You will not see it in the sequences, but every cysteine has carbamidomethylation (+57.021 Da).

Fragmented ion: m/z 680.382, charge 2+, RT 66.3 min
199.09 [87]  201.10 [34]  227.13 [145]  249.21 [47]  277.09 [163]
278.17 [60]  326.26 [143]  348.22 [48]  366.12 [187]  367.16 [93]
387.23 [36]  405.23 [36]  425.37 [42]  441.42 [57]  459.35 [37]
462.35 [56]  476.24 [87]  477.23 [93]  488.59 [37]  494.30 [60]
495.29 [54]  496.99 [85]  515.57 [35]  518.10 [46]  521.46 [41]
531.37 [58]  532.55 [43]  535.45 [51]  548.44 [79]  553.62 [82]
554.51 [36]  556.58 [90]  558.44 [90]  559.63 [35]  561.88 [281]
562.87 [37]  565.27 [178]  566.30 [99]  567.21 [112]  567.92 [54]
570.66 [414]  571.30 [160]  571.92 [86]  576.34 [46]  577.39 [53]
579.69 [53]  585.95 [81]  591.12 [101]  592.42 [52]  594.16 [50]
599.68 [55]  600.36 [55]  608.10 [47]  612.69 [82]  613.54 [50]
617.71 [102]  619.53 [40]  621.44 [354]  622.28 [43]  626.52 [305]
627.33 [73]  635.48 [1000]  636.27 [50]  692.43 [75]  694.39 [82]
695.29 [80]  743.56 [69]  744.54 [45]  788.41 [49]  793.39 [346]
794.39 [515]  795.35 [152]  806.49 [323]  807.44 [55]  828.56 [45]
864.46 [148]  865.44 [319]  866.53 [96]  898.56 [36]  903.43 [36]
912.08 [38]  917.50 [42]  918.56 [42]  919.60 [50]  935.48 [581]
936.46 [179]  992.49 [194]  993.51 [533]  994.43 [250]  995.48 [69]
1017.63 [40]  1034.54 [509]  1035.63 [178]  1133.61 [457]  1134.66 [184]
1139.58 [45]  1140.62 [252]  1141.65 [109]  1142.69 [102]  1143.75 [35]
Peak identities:
  199.09 a2
  201.10 y2-NH3
  227.13 b2
  326.26 b3
  425.37 b4
  462.35 y4
  591.12 y5
  692.43 y6
  788.41 y7-H2O
  806.49 y7
  807.44 y7 13C
  898.56 b8
  917.50 y8-H2O
  935.48 y8
  936.46 y8 13C
  1034.54 y9
  1035.63 y9 13C
  1133.61 y10
  1134.66 y10 13C
Peptide: ILVVENTEMIAK
P(correct): 0.99
PTMs: none; Molecular formula: C60H106N14O19S; Theoretical neutral mass: 1358.7479 Da; Share of listed intensity explained: 26%; Cleavages seen: 7 of 11; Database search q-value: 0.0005; Source protein: Recombination protein RecR (recR, Q601T0)

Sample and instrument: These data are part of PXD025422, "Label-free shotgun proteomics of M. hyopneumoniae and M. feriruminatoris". The study covers Mesomycoplasma hyopneumoniae 232 and Mycoplasma feriruminatoris. Recorded for this sample: strain: 232; material: cells; medium: Hayflick medium without glucose with 0.5% sodium pyruvate; time: 48 h growth. For digestion, trypsin was used. Instrument: LTQ Orbitrap Velos, CID. MS2 resolution: low (0.5 m/z tolerance).